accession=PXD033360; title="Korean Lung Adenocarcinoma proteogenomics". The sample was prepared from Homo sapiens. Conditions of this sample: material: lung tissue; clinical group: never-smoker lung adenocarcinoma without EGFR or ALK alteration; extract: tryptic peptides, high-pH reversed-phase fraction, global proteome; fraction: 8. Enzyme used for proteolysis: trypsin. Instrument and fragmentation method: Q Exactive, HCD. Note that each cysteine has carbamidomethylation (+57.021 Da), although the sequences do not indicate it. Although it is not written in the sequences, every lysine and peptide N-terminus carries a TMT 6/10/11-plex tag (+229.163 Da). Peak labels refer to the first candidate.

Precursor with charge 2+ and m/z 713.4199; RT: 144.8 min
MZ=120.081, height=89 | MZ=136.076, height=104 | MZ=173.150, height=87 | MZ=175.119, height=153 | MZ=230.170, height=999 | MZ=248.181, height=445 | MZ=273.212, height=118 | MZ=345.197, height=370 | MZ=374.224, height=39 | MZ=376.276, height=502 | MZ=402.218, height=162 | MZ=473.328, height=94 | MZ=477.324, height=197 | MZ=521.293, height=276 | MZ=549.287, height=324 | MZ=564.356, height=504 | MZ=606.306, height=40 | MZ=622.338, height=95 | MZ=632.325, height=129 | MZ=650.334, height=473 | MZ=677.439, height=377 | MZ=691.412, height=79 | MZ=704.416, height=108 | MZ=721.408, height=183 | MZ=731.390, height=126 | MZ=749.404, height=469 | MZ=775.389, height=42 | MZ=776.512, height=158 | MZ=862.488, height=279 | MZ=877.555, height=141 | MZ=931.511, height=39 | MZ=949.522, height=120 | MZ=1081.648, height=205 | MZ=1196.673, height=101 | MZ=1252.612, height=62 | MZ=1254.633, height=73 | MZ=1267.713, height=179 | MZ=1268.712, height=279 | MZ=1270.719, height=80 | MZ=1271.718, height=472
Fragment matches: immonium F = 120.08, cleaved tag = 230.17, b1 = 345.20, a2 = 374.22, b2 = 402.22, y2 = 477.32, a3 = 521.29, b3 = 549.29, y3 = 564.36, a4 = 622.34, b4-H2O = 632.33, b4 = 650.33, y4 = 677.44, p-H2O^2+ = 704.42, a5 = 721.41, b5-H2O = 731.39, b5 = 749.40, y5 = 776.51, b6 = 862.49, y6 = 877.56, b7-H2O = 931.51, b7 = 949.52, y8 = 1081.65
First choice: DGFTVISKT
Estimated probability: 0.55
Other possibilities: DGTFVISKT [0.20]
These differ by one swap of neighbours.
Measured neutral mass: 1424.825 Da